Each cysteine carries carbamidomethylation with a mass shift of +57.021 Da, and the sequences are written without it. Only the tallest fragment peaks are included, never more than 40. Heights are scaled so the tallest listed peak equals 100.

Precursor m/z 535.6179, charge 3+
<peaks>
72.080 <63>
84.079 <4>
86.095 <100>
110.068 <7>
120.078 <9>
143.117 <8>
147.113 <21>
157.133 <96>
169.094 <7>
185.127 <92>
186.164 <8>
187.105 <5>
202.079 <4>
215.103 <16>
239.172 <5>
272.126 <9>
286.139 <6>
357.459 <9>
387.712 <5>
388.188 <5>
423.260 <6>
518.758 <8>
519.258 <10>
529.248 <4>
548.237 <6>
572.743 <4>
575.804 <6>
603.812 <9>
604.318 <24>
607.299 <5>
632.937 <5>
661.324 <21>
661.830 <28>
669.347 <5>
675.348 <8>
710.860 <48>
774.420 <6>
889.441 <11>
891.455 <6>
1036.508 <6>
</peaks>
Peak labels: V immonium (72.08); L/I immonium (86.10); y1 (147.11); a2 (157.13); b2 (185.13); int VD (215.10); int VDG (272.13); int DGL (286.14); y6(2+) (387.71); y3 (423.26); y8(2+) (518.76); y10(2+) (603.81); y11(2+) (661.32); y11(2+) iso1 (661.83); y5 (675.35); y12(2+) (710.86); y6 (774.42); y7 (889.44); y8 (1036.51)
Call: ALVDGLFDVHDYLK
Confidence: 0.99
Lower-ranked matches: none
Modified residues: none; Elemental formula: C75H113N17O22; Calculated monoisotopic mass: 1603.8246 Da; Mass error: +4.5 ppm; Bonds covered: 9 of 13; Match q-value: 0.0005; Protein match: MBL fold metallo-hydrolase (elaC, I3R891); Position in protein: 94-107; Organism: Haloferax mediterranei

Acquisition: The origin of the sample is Haloferax mediterranei ATCC 33500. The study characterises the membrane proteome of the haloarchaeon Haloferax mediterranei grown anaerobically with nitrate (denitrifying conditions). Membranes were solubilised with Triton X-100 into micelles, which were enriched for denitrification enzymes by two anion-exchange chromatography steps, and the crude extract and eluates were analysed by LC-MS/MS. Sample details: strain: R-4 (ATCC 33500); material: membrane fraction (detergent micelles); genotype: wild type; treatment: anaerobic with 50 mM nitrate (denitrifying); time: 6 days anaerobic incubation; medium: 20% salt water with 0.5% yeast extract; extract: Triton X-100 solubilised membrane proteins; method: reversed-phase peptide LC, positive ESI QTOF, Auto MS/MS. Digest: trypsin. The data were collected using CID fragmentation.